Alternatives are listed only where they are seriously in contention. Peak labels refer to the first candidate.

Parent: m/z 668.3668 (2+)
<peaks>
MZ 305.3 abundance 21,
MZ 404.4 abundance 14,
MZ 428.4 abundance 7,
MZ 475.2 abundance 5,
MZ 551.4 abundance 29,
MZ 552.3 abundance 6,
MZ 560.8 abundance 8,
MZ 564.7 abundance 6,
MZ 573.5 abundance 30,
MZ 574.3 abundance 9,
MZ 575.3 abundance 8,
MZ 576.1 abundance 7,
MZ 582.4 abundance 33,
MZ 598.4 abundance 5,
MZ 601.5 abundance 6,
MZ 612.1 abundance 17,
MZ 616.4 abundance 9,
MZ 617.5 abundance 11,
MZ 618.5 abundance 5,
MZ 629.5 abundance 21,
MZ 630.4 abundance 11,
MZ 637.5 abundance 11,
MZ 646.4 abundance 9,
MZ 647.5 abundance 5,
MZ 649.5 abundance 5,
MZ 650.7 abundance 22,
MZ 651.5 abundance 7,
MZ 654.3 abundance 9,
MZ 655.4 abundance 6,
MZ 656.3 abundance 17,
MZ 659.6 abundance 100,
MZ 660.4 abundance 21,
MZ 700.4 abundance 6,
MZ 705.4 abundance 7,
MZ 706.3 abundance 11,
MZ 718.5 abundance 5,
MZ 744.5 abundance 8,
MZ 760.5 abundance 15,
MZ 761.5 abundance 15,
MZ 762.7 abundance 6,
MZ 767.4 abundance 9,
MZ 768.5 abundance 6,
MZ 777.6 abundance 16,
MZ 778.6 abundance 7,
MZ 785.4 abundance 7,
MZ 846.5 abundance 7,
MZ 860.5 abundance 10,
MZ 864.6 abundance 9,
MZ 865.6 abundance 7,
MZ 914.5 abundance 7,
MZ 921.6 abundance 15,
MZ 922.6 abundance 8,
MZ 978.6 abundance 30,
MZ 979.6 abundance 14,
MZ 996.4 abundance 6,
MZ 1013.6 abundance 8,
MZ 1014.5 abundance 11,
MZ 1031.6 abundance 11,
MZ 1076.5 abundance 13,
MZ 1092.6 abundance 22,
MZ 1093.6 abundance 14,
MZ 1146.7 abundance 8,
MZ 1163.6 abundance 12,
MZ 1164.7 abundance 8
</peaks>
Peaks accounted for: 305.3 y3 | 404.4 y4 | 551.4 y5 | 552.3 y5 13C | 582.4 y12^2 | 646.4 y6-18 | 654.3 b8-18 | 659.6 precursor-18^2 | 767.4 b9-18 | 777.6 y7 | 778.6 y7 13C | 785.4 b9 | 846.5 y8-18 | 864.6 y8 | 914.5 b10-18 | 921.6 y9 | 922.6 y9 13C | 978.6 y10 | 979.6 y10 13C | 1013.6 b11-18 | 1014.5 b11-17 | 1031.6 b11 | 1092.6 y11 | 1093.6 y11 13C | 1146.7 y12-17 | 1163.6 y12 | 1164.7 y12 13C
Best candidate: TAANGGSILFVGTK
Estimated probability: 0.99
Modified residues: none | Elemental formula: C59H98N16O19 | Theoretical neutral mass: 1334.7194 Da | Intensity explained: 54% | Bonds covered: 9 of 13 | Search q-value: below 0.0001 | Observed mass: 1334.719 Da | Residues whose order the peaks leave open: T1-A2, G12-K14

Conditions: Species listed for the study: Bathymodiolus thermophilus and Bathymodiolus azoricus. Recorded for this sample: material: gill tissue. The protease here was trypsin. The fragment scans are low resolution (about ±0.5 m/z).